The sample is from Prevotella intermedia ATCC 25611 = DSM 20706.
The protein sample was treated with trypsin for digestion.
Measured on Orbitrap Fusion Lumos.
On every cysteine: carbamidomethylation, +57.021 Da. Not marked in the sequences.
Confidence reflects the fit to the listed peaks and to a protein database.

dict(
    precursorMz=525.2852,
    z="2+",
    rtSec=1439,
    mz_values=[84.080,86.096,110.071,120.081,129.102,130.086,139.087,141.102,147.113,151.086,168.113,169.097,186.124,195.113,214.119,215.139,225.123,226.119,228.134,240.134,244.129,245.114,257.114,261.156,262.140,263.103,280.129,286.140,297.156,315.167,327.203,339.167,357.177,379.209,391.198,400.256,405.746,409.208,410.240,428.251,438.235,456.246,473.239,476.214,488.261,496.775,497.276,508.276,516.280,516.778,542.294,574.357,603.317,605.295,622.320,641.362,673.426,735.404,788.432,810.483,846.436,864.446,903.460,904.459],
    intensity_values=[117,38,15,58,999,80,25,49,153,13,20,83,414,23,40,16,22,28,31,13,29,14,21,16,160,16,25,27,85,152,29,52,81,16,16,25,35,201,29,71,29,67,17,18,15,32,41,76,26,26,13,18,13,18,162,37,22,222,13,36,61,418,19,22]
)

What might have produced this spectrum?
GKEINVFDK, 99%

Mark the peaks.
129.102 y1-H2O+
864.446 y7+
186.124 b2+
735.404 y6+
409.208 y3+
622.320 y5+
262.140 y2+
147.113 y1+
315.167 b3+
84.080 Imm-K-NH3
297.156 b3-H2O+
169.097 b2-NH3+
357.177 internal EIN
130.086 y1-NH3+
508.276 y4+
428.251 b4+
456.246 internal EINV
846.436 y7-H2O+
120.081 Imm-F
339.167 internal EIN-H2O
214.119 internal NV
86.096 Imm-L/I
641.362 b6+
496.775 y8++
228.134 internal IN
244.129 y2-H2O+
327.203 internal INV
410.240 b4-H2O+
516.778 precursor-NH3++
516.280 precursor-H2O++
400.256 a4+
904.459 b8+ isotope
168.113 b2-H2O+
903.460 b8+
476.214 internal NVFD
605.295 y5-NH3+
391.198 y3-H2O+
263.103 internal FD
488.261 y8-NH3++
245.114 y2-NH3+
542.294 b5+
788.432 b7+

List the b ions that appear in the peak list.
b2, b3, b4, b5, b6, b7 and b8.

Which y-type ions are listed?
y1, y2, y3, y4, y5, y6, y7 and y8.

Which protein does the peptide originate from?
Thiol:disulfide interchange protein DsbD (PIOMA14_I_1931, A0A0T7AN77), residues 101 to 109; the same sequence is also encoded elsewhere (other genes: 12).

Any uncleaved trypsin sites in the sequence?
Yes; the enzyme missed 1, after K2.